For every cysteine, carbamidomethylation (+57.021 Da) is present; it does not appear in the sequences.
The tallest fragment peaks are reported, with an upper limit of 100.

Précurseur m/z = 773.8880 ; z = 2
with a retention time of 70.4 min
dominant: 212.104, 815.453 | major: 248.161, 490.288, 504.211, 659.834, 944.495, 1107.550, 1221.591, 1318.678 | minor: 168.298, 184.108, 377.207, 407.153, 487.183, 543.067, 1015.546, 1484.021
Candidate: IDPNYEPVEIETK (99%)
PTMs: none | Calculated mass: 1545.7563 Da | Mass error: +3.4 ppm | Explained intensity: 86% | Bond coverage: 8 of 12 | Species: Ramazzottius varieornatus | Order not shown by the fragments: I1-D2, P7-E9, T12-K13
Annotated peaks: internal PN-CO at 184.108, internal PN at 212.104, y2 at 248.161, y3 at 377.207, y4 at 490.288, internal PNYE at 504.211, y11^2+ at 659.834, y7 at 815.453, y8 at 944.495, y9 at 1107.550, y10 at 1221.591, y11 at 1318.678

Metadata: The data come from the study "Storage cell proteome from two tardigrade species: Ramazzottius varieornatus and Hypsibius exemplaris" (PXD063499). The study covers Ramazzottius varieornatus and Hypsibius exemplaris. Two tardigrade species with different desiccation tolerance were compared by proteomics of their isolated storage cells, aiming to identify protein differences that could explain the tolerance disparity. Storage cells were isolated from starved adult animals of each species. Sample details: material: storage cells; treatment: starved 48 h. enzyme=trypsin. Instrument used: Orbitrap Exploris 480. Fragmentation used: HCD.